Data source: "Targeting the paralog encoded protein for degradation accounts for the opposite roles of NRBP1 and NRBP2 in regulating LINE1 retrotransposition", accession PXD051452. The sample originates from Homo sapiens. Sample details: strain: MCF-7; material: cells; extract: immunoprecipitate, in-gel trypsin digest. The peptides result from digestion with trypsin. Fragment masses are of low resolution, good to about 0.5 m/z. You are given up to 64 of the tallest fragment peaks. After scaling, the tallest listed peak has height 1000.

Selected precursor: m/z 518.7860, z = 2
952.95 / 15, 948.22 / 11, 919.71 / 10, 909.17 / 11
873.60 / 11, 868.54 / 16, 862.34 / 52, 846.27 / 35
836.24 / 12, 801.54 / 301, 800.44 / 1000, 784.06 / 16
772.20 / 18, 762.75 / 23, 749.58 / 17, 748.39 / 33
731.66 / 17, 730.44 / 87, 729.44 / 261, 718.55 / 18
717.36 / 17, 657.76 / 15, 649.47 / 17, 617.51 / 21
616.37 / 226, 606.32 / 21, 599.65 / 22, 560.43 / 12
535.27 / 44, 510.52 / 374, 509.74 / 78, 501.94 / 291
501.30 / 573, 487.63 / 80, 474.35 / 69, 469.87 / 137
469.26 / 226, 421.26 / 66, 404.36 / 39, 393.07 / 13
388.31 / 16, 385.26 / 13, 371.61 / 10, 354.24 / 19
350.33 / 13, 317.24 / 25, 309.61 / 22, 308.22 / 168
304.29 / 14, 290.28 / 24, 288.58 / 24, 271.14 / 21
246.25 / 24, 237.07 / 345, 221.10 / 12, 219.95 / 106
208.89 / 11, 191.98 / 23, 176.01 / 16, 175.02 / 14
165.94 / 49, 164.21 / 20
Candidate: VHALNNVNR (prob. 0.99)
Calculated mass: 1035.5574 Da | Backbone bonds with an ion: 7 of 8 | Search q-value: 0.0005 | Organism: Homo sapiens | Measured neutral mass: 1035.557 Da | Order not shown by the fragments: N6-V7
Interpreted peaks: 800.44 y7 | 237.07 b2 | 801.54 y7 M+1 | 729.44 y6 | 616.37 y5 | 469.26 y8^2+ | 308.22 b3 | 509.74 precursor-18^2+ | 421.26 b4 | 862.34 b8 | 535.27 b5 | 748.39 b7 | 290.28 b3-18 | 271.14 y2-18 | 617.51 y5 M+1 | 749.58 b7 M+1